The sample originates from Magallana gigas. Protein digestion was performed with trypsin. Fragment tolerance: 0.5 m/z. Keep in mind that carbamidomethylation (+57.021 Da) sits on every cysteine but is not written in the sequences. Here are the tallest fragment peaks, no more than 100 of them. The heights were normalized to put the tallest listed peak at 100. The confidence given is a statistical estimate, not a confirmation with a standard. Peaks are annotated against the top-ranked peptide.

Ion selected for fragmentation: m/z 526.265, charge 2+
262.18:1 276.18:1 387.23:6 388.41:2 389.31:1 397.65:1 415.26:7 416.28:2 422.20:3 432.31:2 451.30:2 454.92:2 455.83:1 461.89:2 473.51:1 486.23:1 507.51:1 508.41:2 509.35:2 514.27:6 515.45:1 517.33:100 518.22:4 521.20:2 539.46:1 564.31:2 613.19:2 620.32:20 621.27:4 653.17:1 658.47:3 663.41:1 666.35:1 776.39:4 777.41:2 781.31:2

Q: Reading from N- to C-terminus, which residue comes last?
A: That is lysine (K).

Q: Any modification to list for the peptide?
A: Negative.

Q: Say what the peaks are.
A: y3 422.20, y5 620.32, y7 776.39, b4-NH3 415.26, b5-NH3 514.27, parent-H2O++ 517.33, b4-NH3 isotope 416.28, b5-NH3 isotope 515.45, y5 isotope 621.27, y7 isotope 777.41

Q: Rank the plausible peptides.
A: QFGVVVCDK
Posterior probability: 0.99
Other contenders: none in contention

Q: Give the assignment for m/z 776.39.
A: It is y7 at m/z 776.39: the last 7 residues (GVVVCDK), charge 1+.